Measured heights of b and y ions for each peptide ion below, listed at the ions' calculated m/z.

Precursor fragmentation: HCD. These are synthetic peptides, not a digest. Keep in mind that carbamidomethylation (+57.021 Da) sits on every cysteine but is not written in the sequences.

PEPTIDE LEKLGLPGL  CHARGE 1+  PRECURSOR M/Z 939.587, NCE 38
```text
189.123 0.04 = y_2
243.134 0.26 = b_2
286.176 0.96 = y_3
371.229 0.30 = b_3
484.313 0.41 = b_4
541.334 1.00 = b_5
654.419 0.33 = b_6
```

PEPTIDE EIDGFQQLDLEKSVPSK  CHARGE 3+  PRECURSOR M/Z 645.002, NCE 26
```text
147.113 0.05 = y_1
234.145 0.04 = y_2
243.134 0.13 = b_2
323.200 0.02 = y_6^2
331.198 0.55 = y_3
358.161 0.02 = b_3
387.721 0.02 = y_7^2
430.266 0.03 = y_4
444.263 0.07 = y_8^2
501.777 0.17 = y_9^2
517.298 0.06 = y_5
558.319 0.26 = y_10^2
622.348 0.46 = y_11^2
645.393 0.05 = y_6
686.378 0.71 = y_12^2
759.912 0.27 = y_13^2
774.436 0.05 = y_7
788.422 0.50 = y_14^2
845.936 1.00 = y_15^2
887.520 0.05 = y_8
902.478 0.02 = y_16^2
1002.547 0.09 = y_9
1046.479 0.01 = b_9
1115.631 0.07 = y_10
1243.689 0.04 = y_11
```

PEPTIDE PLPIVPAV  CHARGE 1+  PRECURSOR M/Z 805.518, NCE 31
```text
211.144 1.00 = b_2
286.176 0.60 = y_3
308.197 0.29 = b_3
385.245 0.14 = y_4
421.281 0.79 = b_4
520.349 0.65 = b_5
595.381 0.21 = y_6
617.402 0.03 = b_6
```

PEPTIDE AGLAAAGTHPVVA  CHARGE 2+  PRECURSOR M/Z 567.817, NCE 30
```text
129.066 0.03 = b_2
189.123 0.15 = y_2
242.150 0.96 = b_3
313.187 0.51 = b_4
384.224 0.36 = b_5
385.245 0.22 = y_4
455.261 0.14 = b_6
473.759 0.04 = b_11^2
522.303 0.10 = y_5
523.293 0.05 = b_12^2
623.351 0.06 = y_6
680.373 0.46 = y_7
750.389 0.06 = b_9
751.410 0.77 = y_8
822.447 1.00 = y_9
893.484 0.63 = y_10
946.510 0.17 = b_11
1006.568 0.04 = y_11
1063.589 0.03 = y_12
```

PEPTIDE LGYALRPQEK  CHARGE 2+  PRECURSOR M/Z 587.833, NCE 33
```text
147.113 1.00 = y_1
171.113 0.34 = b_2
334.176 0.21 = b_3
405.213 0.23 = b_4
501.267 0.38 = y_4
502.780 0.67 = y_8^2
531.291 0.69 = y_9^2
657.368 0.26 = y_5
674.398 0.34 = b_6
770.452 0.41 = y_6
771.451 0.14 = b_7
841.489 0.93 = y_7
899.510 0.13 = b_8
1004.552 0.50 = y_8
1028.552 0.15 = b_9
1061.574 0.98 = y_9
```

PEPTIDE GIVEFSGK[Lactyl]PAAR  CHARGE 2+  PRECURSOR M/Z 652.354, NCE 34
```text
171.113 0.42 = b_2
175.119 0.13 = y_1
246.156 0.03 = y_2
270.181 0.28 = b_3
317.193 0.02 = y_3
379.711 0.02 = y_7^2
399.224 0.09 = b_4
414.246 0.74 = y_4
453.246 0.05 = y_8^2
614.362 0.11 = y_5
671.383 0.50 = y_6
758.416 1.00 = y_7
905.484 0.98 = y_8
1034.526 0.67 = y_9
1133.595 0.18 = y_10
```

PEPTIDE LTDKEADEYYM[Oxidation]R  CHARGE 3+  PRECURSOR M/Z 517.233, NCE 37
```text
175.119 0.49 = y_1
215.139 0.23 = b_2
243.112 0.09 = y_3^2
322.154 0.41 = y_2
324.644 0.06 = y_4^2
330.166 0.04 = b_3
387.187 0.01 = b_7^2
458.261 0.04 = b_4
485.218 1.00 = y_3
587.304 0.13 = b_5
610.766 0.14 = y_9^2
648.281 0.49 = y_4
658.341 0.13 = b_6
668.280 0.07 = y_10^2
718.804 0.07 = y_11^2
773.368 0.19 = b_7
777.324 0.28 = y_5
892.351 0.20 = y_6
902.410 0.07 = b_8
963.388 0.39 = y_7
1092.430 0.26 = y_8
1220.525 0.03 = y_9
```